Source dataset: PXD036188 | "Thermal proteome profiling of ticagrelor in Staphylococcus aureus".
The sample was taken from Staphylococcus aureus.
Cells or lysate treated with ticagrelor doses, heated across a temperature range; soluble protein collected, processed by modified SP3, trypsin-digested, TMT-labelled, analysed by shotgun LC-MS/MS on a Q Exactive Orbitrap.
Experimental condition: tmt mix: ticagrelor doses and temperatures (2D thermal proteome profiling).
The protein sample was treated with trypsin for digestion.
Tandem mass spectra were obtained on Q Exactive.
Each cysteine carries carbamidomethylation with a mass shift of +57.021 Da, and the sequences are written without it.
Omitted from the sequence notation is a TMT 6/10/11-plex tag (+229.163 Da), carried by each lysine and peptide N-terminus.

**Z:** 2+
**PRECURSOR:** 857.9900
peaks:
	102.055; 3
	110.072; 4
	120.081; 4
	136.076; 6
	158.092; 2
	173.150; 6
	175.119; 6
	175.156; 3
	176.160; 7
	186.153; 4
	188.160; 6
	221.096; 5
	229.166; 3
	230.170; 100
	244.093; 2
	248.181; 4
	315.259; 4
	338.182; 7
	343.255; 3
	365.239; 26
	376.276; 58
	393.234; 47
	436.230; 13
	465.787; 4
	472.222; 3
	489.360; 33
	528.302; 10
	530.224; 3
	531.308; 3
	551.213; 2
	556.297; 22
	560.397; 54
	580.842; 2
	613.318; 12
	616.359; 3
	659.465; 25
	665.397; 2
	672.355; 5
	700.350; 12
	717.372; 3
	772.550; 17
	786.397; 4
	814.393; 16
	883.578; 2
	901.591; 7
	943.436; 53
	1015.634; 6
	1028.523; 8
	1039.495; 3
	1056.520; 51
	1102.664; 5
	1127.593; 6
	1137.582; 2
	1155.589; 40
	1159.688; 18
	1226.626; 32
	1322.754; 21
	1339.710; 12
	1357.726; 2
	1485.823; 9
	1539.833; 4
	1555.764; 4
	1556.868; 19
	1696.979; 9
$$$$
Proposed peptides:
* YYGSNEIVALK (about even)
* YYGSNELVALK (about even)
Precursor neutral mass: 1713.965 Da
Fragment annotation for the leading candidate: 102.055: immonium E; 136.076: immonium Y; 230.170: intact tag; 244.093: internal NE; 365.239: a1+; 376.276: y1+; 393.234: b1+; 489.360: y2+; 528.302: a2+; 556.297: b2+; 560.397: y3+; 613.318: b3+; 659.465: y4+; 672.355: a4+; 700.350: b4+; 772.550: y5+; 786.397: a5+; 814.393: b5+; 883.578: y6-H2O+; 901.591: y6+; 943.436: b6+; 1015.634: y7+; 1028.523: a7+; 1039.495: b7-NH3+; 1056.520: b7+; 1102.664: y8+; 1127.593: a8+; 1137.582: b8-H2O+; 1155.589: b8+; 1159.688: y9+; 1226.626: b9+; 1322.754: y10+; 1339.710: b10+